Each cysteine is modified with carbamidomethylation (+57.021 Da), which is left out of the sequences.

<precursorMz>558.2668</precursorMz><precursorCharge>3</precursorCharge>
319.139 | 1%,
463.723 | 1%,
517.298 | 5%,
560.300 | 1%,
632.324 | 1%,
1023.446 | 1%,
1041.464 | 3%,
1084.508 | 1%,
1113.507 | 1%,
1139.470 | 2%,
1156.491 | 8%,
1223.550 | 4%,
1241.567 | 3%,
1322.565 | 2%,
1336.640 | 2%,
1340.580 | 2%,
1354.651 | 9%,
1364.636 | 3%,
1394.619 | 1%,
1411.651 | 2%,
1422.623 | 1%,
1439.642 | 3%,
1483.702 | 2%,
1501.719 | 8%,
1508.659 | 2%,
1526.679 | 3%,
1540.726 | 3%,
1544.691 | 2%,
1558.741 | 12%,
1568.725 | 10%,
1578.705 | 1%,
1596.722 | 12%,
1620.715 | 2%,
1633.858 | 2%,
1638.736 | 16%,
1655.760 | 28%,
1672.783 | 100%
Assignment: NGFIQSLKDDPSVSK, carrying a calcium ion in place of two protons (+37.947 Da) at an undetermined site
Reliability: probable
Species: Staphylococcus aureus
Annotated peaks:
  319.139 b(3)
  517.298 y(5)
  632.324 y(6)
  1023.446 b(9)-H2O
  1041.464 b(9)
  1113.507 y(10)
  1139.470 b(10)-NH3
  1156.491 b(10)
  1223.550 y(11)-H2O
  1241.567 y(11)
  1322.565 b(12)-H2O
  1336.640 y(12)-H2O
  1340.580 b(12)
  1354.651 y(12)
  1411.651 a(13)
  1422.623 b(13)-NH3
  1439.642 b(13)
  1483.702 y(13)-H2O
  1501.719 y(13)
  1508.659 b(14)-H2O
  1526.679 b(14)
  1540.726 y(14)-H2O
  1558.741 y(14)
  1672.783 precursor

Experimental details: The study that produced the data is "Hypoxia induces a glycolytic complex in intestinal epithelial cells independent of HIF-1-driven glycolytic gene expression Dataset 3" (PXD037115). Organism: Homo sapiens. Experimental condition: strain: Caco-2; material: cells. Digest: trypsin. Run on Q Exactive. Peaks come from MaxQuant's processed lists, in which most multiply charged fragments are given as 1+.